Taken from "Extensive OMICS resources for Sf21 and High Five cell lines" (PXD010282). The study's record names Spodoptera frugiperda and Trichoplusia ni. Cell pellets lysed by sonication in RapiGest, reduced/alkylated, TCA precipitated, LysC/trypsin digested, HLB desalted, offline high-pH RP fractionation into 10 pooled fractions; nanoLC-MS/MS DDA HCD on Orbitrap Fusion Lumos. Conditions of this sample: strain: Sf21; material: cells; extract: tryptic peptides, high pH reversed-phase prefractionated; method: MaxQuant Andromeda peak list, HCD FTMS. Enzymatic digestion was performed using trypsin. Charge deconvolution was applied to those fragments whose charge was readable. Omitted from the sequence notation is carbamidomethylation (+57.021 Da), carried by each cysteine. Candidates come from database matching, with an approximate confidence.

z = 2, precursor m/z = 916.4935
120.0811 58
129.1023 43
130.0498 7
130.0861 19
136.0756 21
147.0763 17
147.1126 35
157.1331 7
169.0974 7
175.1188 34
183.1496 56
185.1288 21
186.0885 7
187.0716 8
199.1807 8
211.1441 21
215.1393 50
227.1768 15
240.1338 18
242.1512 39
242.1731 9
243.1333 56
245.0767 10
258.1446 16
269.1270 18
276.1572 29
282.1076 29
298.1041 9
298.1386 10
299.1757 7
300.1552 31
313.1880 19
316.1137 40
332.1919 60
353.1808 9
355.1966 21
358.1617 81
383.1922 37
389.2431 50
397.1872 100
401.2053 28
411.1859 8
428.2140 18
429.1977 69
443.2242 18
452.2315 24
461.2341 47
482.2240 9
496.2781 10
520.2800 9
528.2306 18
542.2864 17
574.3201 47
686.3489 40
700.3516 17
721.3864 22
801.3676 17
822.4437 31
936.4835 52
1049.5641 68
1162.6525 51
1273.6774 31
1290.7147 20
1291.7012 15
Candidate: IEDALQLLNTFLEGQK
Confidence: almost certain
PTMs: none
Monoisotopic mass: 1830.9727 Da
Mass error: -0.2 ppm
From protein: Glutathione S-transferase 1 (SFRICE000657.2, A0A2H1WG21)
Protein positions: 132-147
Organism: Spodoptera frugiperda
Order not fixed by the main ion series: I1-E2, G14-Q15
Matched peaks: imm F (120.08) | y1-H2O (129.10) | y1-NH3 (130.09) | y1 (147.11) | internal AL-CO (157.13) | internal AL (185.13) | internal GQ (186.09) | internal DA (187.07) | internal LL-CO (199.18) | a2 (215.14) | internal LL (227.18) | internal LQ (242.15) | b2 (243.13) | internal ED (245.08) | y2-NH3 (258.14) | internal EDA-H2O (298.10) | internal DAL (300.16) | internal ALQ (313.19) | internal EDA (316.11) | y3 (332.19) | b3 (358.16) | a4 (401.21) | b4-H2O (411.19) | internal DALQ (428.21) | b4 (429.20) | y4-H2O (443.22) | y4 (461.23) | b5 (542.29) | y5 (574.32) | y6 (721.39) | y7 (822.44) | y8 (936.48) | y9 (1049.56) | y10 (1162.65) | y11-NH3 (1273.68) | y11 (1290.71)